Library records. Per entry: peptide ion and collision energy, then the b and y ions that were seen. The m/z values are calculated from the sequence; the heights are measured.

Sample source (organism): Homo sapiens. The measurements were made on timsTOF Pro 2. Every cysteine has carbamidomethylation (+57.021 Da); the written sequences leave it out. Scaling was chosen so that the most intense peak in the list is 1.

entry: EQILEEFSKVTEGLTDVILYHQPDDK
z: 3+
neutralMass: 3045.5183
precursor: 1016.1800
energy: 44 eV
m_z: [371.193, 474.219, 484.277, 564.788, 614.322, 739.337, 902.400, 910.452, 1016.528, 1128.568, 1203.626, 1223.131, 1282.132, 1338.674, 1342.664, 1613.817]
intensity: [0.61, 0.49, 0.38, 0.82, 1.00, 0.66, 0.16, 0.43, 0.41, 0.66, 0.36, 0.82, 0.67, 0.34, 0.23, 0.16]
ann: ["b3", "y4", "b4", "y9^2+", "y10^2+", "y6", "y7", "b16^2+", "b18^2+", "y9", "b10", "b21^2+", "y22^2+", "y23^2+", "y11", "y14"]

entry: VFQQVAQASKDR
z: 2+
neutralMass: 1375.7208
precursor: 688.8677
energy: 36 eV
m_z: [418.241, 576.310, 602.330, 704.369, 775.406, 874.474, 1002.533]
intensity: [0.33, 0.32, 0.55, 1.00, 0.21, 0.17, 0.36]
ann: ["y3", "y5", "b5", "y6", "y7", "y8", "y9"]

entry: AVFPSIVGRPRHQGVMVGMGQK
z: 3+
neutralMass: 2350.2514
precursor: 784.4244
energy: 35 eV
m_z: [318.181, 463.233, 520.255, 590.851, 801.455, 916.509, 927.541, 1010.540, 1017.546, 1039.051, 1091.080, 1103.080]
intensity: [0.47, 0.22, 0.53, 0.55, 0.45, 0.29, 0.20, 0.78, 0.47, 1.00, 0.67, 0.98]
ann: ["b3", "y4", "y5", "b11^2+", "b15^2+", "b17^2+", "b9", "b19^2+", "y19^2+", "b20^2+", "y20^2+", "b21^2+"]

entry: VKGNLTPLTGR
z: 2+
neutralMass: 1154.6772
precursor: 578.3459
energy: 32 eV
m_z: [333.188, 399.235, 446.272, 512.319, 543.325, 613.367, 644.373, 757.457, 871.500, 928.521, 981.573]
intensity: [0.26, 0.21, 0.10, 0.24, 1.00, 0.39, 0.99, 0.17, 0.18, 0.86, 0.19]
ann: ["y3", "b4", "y4", "b5", "y5", "b6", "y6", "y7", "y8", "y9", "b10"]

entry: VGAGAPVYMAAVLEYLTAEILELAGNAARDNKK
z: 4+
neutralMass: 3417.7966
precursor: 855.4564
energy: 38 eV
m_z: [275.208, 285.156, 356.193, 389.251, 453.246, 487.262, 504.278, 522.781, 552.314, 579.323, 643.844, 700.386, 715.377, 731.416, 756.928, 821.450, 846.418, 856.968, 907.492, 917.455, 964.034, 973.517, 988.492, 1044.554, 1045.566, 1087.560, 1110.087, 1157.639, 1166.629, 1200.645, 1216.163, 1251.682, 1286.681, 1287.200, 1329.687, 1352.721, 1399.765, 1492.750, 1567.831, 1641.892]
intensity: [0.38, 0.34, 0.41, 0.50, 0.18, 0.52, 0.57, 0.28, 0.72, 0.38, 0.41, 0.34, 0.50, 0.07, 0.53, 0.57, 0.37, 0.37, 1.00, 0.39, 0.85, 0.07, 0.54, 0.30, 0.97, 0.97, 0.72, 0.15, 0.39, 0.14, 0.45, 0.24, 0.17, 0.54, 0.07, 0.07, 0.17, 0.33, 0.07, 0.07]
ann: ["y2", "b4", "b5", "y3", "b6", "y9^2+", "y4", "y10^2+", "b7", "y11^2+", "y12^2+", "y13^2+", "b8", "y6", "y14^2+", "y15^2+", "b9", "y16^2+", "y17^2+", "b10", "y18^2+", "y9", "b11", "y10", "y19^2+", "b12", "y20^2+", "y11", "y21^2+", "b13", "y22^2+", "y23^2+", "y12", "y24^2+", "b14", "y25^2+", "y13", "b15", "y29^2+", "y15"]

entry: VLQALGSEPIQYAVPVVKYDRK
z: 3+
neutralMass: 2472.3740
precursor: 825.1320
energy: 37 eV
m_z: [341.218, 412.255, 502.798, 525.340, 581.304, 582.361, 669.382, 709.399, 733.412, 789.954, 838.480, 903.001, 907.536, 975.028, 1004.589, 1031.570, 1067.089, 1131.118, 1174.694, 1299.694]
intensity: [0.13, 0.81, 0.62, 1.00, 0.39, 0.56, 0.28, 0.30, 0.32, 0.72, 0.82, 0.84, 0.38, 0.15, 0.14, 0.58, 0.49, 0.14, 0.14, 0.34]
ann: ["b3", "b4", "y8^2+", "b5", "y4", "b6", "y11^2+", "y5", "y12^2+", "y13^2+", "y14^2+", "y15^2+", "y7", "y17^2+", "y8", "y18^2+", "y19^2+", "y20^2+", "y10", "b12"]

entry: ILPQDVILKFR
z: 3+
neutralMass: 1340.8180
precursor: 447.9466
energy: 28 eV
m_z: [322.187, 450.282, 452.287, 509.806, 558.332, 563.366, 676.450, 775.519, 890.546, 1018.604]
intensity: [0.75, 0.56, 0.16, 0.51, 0.44, 0.69, 0.75, 1.00, 0.75, 0.23]
ann: ["y2", "y3", "b4", "y8^2+", "y9^2+", "y4", "y5", "y6", "y7", "y8"]

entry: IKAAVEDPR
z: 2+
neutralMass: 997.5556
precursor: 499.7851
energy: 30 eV
m_z: [242.186, 272.172, 384.261, 516.241, 615.310, 686.347, 757.384, 885.479]
intensity: [1.00, 0.79, 0.21, 0.34, 0.37, 0.95, 0.55, 0.85]
ann: ["b2", "y2", "b4", "y4", "y5", "y6", "y7", "y8"]